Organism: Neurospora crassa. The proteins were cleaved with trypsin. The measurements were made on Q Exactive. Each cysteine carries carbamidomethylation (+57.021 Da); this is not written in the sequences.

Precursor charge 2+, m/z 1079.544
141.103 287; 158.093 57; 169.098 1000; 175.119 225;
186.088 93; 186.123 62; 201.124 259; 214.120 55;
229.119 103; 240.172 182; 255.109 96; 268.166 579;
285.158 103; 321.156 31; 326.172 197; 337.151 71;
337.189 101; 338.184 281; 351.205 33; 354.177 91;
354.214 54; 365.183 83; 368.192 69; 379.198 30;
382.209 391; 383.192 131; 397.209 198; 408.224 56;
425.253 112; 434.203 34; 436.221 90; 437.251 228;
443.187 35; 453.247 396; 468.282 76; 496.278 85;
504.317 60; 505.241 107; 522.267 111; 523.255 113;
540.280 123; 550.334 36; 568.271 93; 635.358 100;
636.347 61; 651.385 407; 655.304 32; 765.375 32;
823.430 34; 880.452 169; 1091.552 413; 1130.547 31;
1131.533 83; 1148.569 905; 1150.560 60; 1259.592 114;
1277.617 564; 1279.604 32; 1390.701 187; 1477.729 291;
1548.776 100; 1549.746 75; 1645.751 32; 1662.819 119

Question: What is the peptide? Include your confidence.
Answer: DIPAVNASIEGPNGGDTIVYR
ID confidence: 0.99

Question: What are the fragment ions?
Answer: 175.119 [y1 +R], 338.184 [y2 +Y], 437.251 [y3 +V], 550.334 [y4 +I], 651.385 [y5 +T], 823.430 [y7 +GD], 880.452 [y8 +G], 1091.552 [y10 +PN], 1148.569 [y11 +G], 1277.617 [y12 +E], 1390.701 [y13 +I], 1477.729 [y14 +S], 1548.776 [y15 +A], 1662.819 [y16 +N], 229.119 [b2 +DI], 326.172 [b3 +P], 397.209 [b4 +A], 496.278 [b5 +V], 158.093 [y1-NH3], 321.156 [y2-NH3], 1130.547 [y11-H2O], 1131.533 [y11-NH3], 1259.592 [y12-H2O], 379.198 [b4-H2O], 201.124 [a2], 468.282 [a5], 141.103 [internal PA-CO], 169.098 [internal PA], 186.088 [internal NA], 186.123 [internal VN-CO], 214.120 [internal VN], 268.166 [internal PAV], 285.158 [internal AVN], 382.209 [internal PAVN], 453.247 [internal PAVNA], 540.280 [internal PAVNAS]